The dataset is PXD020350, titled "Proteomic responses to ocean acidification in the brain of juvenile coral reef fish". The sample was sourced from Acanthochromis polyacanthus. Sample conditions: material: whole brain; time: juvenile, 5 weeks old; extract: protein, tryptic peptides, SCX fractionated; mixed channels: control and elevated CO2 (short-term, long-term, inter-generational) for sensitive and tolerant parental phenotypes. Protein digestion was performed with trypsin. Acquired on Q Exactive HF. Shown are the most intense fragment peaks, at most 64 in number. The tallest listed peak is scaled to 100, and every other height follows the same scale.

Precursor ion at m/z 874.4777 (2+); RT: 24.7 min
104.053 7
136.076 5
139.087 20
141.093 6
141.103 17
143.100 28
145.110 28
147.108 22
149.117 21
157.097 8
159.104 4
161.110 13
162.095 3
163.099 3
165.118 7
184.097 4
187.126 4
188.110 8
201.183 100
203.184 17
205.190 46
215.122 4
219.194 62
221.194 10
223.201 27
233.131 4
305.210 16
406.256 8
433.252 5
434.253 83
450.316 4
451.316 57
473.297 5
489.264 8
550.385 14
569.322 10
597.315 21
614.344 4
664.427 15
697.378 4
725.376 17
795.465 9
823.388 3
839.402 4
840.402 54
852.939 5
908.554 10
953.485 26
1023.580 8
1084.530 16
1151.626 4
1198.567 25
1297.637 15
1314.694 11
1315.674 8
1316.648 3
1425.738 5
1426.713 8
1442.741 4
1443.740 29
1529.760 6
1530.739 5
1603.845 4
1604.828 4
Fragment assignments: 451.316 -> y1, 550.385 -> y2, 664.427 -> y3, 795.465 -> y4, 908.554 -> y5, 1023.580 -> y6, 1151.626 -> y7, 1314.694 -> y8, 434.253 -> b1, 597.315 -> b2, 725.376 -> b3, 840.402 -> b4, 953.485 -> b5, 1084.530 -> b6, 1198.567 -> b7, 1297.637 -> b8, 406.256 -> a1, 569.322 -> a2, 697.378 -> a3, 104.053 -> imm(M), 136.076 -> imm(Y), 305.210 -> whole tag
Best hit: [iTRAQ8plex]-EYQDLMNVK[iTRAQ8plex] - 99%
Cleavages seen: 8 of 8
Precursor neutral mass: 1746.941 Da
Order not fixed by the main ion series: none